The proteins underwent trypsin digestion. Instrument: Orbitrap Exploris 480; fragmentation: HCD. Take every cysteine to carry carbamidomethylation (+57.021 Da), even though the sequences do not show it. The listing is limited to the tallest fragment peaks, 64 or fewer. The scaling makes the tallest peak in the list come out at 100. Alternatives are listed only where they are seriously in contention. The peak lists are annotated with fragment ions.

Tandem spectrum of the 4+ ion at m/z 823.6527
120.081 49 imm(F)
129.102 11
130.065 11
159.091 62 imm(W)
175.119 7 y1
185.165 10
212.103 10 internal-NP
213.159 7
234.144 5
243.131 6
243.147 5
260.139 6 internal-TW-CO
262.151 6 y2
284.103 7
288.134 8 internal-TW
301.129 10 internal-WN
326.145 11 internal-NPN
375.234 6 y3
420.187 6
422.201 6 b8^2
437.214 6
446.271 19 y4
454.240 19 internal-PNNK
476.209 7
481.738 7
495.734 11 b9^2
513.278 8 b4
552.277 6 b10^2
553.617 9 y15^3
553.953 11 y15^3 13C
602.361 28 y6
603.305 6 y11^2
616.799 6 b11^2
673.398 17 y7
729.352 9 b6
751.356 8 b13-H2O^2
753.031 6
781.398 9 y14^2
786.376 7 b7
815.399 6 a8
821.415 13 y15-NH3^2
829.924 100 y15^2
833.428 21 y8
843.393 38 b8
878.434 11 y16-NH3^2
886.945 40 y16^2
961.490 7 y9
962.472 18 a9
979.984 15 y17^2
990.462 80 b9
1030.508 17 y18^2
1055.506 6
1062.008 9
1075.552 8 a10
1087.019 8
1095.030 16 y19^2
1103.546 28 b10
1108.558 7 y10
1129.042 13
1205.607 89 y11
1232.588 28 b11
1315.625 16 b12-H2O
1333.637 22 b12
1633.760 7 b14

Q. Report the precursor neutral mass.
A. It comes to 3290.582 Da, via (m/z − 1.00728) × 4.

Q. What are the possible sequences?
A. NRIESEGGFIETWNPNNKPFQCAGVALSR, probability 0.99